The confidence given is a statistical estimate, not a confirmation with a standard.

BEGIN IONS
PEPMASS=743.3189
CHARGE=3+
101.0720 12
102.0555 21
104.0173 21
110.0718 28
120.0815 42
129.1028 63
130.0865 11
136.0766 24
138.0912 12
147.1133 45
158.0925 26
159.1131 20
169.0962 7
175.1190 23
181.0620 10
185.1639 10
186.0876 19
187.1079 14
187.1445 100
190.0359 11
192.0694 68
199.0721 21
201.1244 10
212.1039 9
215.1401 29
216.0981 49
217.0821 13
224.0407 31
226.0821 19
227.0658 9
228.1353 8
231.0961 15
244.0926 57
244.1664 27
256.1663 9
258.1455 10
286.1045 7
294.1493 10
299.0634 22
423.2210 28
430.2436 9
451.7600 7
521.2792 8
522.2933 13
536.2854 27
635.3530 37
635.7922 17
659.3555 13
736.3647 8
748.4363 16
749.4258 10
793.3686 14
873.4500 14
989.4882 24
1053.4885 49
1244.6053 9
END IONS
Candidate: NEESSENGFDM(+15.99)VDVHVFEK (confidence 90%)
PTMs: oxidation on M11; Elemental formula: C94H138N24O37S; Precursor mass error: -1.2 ppm; Matched intensity: 34%; Bonds covered: 6 of 18; Protein's organism: Bacillus subtilis; Residues the ladder does not order: N1-E2, E3-V12, D13-V14, F17-E18
Explained peaks:
* 102.0555 = E immonium
* 110.0718 = H immonium
* 120.0815 = F immonium
* 129.1028 = y1-18
* 130.0865 = y1-17
* 147.1133 = y1
* 216.0981 = a2
* 226.0821 = b2-18
* 227.0658 = b2-17
* 244.0926 = b2
* 258.1455 = y2-18
* 423.2210 = y3
* 522.2933 = y4
* 659.3555 = y5
* 873.4500 = y7

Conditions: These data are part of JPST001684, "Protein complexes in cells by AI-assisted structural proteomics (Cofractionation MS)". Source species: Bacillus subtilis subsp. subtilis str. 168. The study maps protein–protein interactions in Bacillus subtilis by combining in-cell crosslinking MS, co-fractionation MS and AlphaFold-Multimer structure prediction. In this co-fractionation dataset, lysates of cells crosslinked in vivo with DSSO and of untreated cells (three replicates each) were separated by size exclusion chromatography and fractions analysed by label-free LC-MS/MS to compare co-elution profiles. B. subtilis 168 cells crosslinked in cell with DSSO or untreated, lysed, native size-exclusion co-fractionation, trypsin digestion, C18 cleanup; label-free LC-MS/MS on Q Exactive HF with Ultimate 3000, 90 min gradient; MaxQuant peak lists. Recorded for this sample: strain: 168. Digestion was done with trypsin.